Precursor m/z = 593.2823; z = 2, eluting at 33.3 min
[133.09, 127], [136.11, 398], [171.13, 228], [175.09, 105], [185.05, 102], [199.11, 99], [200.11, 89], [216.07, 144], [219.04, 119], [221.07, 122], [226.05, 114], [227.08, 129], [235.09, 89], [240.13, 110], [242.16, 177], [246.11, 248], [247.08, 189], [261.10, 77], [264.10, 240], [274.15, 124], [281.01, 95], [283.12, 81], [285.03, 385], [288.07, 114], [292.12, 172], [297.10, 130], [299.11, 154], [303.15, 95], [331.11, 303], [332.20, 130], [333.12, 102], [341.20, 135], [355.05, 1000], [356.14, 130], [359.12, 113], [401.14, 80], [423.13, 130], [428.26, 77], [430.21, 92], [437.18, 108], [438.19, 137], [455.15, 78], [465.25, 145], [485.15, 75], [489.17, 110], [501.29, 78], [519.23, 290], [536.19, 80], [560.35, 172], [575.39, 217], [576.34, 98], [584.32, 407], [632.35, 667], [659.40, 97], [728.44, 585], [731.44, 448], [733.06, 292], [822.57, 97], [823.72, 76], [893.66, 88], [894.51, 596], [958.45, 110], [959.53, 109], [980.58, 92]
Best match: QYYVLC[Carbamidomethyl]SSR[Label:13C(6)15N(4)]
Probability: 99%
PTMs: carbamidomethylation on C6 and a heavy SILAC label on R9; Molecular formula: C45[13C]6H78N10[15N]4O16S; Precursor mass error: -2.0 ppm; Cleavages seen: 6 of 8; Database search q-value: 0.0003; Order taken from the database: Q1-Y2
Explained peaks:
- 136.11: Y immonium
- 185.05: y1
- 264.10: a2
- 274.15: b2-18
- 292.12: b2
- 341.20: y3-18
- 359.12: y3
- 437.18: b3-18
- 438.19: b3-17
- 455.15: b3
- 501.29: y4-18
- 519.23: y4
- 536.19: b4-18
- 584.32: precursor-18^2+
- 632.35: y5
- 731.44: y6
- 894.51: y7

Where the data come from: Species sampled: Homo sapiens. The sample: strain: HEK293 Flp-In T-REx; material: whole cell lysate; medium: SILAC DMEM high glucose with 10% dialyzed FBS; time: 72 h after siRNA transfection; silac mix: TRABD siRNA versus non-targeting siRNA. Digest: trypsin. Precursors were fragmented using HCD; instrument: Orbitrap Ascend. Low-resolution MS/MS; allow 0.5 m/z on fragment masses.